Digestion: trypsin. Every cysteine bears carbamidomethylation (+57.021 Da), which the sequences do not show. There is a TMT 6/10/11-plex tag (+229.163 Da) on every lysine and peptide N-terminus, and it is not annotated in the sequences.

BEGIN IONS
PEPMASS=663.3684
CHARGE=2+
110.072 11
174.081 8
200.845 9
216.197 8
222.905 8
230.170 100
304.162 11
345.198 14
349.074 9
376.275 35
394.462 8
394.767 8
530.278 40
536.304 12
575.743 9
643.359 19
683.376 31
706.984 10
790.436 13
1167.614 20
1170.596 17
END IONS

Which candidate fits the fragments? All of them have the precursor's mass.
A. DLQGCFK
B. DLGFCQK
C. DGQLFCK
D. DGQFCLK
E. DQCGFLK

C - DGQLFCK.

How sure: 98%
Identified fragments: tag ion (230.170), b1 (345.198), y1 (376.275), b3 (530.278), y2 (536.304), b4 (643.359), y3 (683.376), b5 (790.436)